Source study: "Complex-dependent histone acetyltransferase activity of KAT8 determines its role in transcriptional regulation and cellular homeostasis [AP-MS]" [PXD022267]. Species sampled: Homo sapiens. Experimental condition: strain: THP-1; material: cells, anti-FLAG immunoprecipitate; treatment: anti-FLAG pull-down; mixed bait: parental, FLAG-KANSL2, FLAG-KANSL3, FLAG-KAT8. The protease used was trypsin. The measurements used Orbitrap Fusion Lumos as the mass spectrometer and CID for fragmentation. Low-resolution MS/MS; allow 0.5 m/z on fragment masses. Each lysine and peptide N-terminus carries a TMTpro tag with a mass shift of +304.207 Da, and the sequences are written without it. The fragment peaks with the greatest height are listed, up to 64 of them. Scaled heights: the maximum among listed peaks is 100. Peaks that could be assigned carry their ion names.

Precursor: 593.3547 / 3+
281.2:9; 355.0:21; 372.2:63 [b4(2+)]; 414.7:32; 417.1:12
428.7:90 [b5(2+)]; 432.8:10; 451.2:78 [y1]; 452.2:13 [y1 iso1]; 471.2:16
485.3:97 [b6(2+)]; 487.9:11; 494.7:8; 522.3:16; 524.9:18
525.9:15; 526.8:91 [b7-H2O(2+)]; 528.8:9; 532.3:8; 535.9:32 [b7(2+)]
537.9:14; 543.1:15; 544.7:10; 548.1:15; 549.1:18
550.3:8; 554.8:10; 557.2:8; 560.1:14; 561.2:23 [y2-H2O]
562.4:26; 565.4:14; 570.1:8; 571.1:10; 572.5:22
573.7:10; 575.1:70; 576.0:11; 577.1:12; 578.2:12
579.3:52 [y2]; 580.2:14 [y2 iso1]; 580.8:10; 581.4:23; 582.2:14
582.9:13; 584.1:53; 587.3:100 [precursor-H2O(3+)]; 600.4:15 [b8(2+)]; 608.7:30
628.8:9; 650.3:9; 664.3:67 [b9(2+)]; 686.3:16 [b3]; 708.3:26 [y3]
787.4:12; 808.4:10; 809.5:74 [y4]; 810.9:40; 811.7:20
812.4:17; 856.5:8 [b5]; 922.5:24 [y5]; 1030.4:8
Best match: LMHGILTEQK
Confidence in the match: very high
Theoretical neutral mass: 1777.0417 Da; Precursor error: +0.3 ppm; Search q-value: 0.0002; Protein: Estradiol 17-beta-dehydrogenase 11 (HSD17B11, Q8NBQ5); Location: 246-255; Organism: Homo sapiens; Neutral mass: 1777.042 Da